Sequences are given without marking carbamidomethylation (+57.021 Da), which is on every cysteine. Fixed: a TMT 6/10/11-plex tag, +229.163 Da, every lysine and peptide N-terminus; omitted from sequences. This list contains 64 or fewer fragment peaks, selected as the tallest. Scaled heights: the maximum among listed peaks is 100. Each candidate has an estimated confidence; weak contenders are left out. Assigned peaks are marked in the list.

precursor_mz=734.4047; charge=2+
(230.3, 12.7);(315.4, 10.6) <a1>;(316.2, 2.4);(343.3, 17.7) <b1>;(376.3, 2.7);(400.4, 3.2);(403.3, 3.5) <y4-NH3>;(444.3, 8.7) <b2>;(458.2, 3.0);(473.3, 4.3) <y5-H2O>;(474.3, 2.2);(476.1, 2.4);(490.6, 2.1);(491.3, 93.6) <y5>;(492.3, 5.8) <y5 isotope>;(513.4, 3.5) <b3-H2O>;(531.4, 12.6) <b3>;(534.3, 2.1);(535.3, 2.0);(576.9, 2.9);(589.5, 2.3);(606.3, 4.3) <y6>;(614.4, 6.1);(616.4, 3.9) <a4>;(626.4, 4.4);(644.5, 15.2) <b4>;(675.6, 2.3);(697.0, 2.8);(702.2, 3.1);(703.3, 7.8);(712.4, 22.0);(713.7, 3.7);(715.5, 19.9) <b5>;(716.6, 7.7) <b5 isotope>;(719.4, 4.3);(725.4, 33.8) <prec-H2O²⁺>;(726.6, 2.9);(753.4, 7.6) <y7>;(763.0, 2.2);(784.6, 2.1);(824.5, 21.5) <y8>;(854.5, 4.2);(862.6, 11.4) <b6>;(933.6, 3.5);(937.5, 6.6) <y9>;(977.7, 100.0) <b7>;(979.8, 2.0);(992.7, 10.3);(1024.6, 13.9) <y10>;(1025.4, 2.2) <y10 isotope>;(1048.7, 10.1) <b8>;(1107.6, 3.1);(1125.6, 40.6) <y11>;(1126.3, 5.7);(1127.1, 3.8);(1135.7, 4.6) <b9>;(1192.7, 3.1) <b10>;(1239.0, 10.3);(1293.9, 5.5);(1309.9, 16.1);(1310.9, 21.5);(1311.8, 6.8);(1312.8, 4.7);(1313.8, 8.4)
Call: ITSLAFDASGTR [99%]
Modifications: only the fixed ones | Formula: C61[13C]4H107N16[15N]O21 | Theoretical neutral mass: 1466.7932 Da | Matched intensity: 69% | Bonds covered: 10 of 11 | Protein: WD-40 repeat protein (PAPYR_7682, A0ABQ8UCF2) | Position in protein: 613-624 | Stretches of unproven order: T11-R12

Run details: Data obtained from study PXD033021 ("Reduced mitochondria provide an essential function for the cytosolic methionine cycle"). Origin (species): Paratrimastix pyriformis. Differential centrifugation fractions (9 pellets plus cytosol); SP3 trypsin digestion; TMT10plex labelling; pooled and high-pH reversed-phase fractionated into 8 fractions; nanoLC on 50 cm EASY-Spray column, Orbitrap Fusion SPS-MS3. Sample details: material: cells; tmt channels: differential centrifugation subcellular fractions (LOPIT). Digestion of the proteins employed trypsin. Instrument used: Orbitrap Fusion. Fragmentation used: CID. The fragment scans are low resolution (about ±0.5 m/z).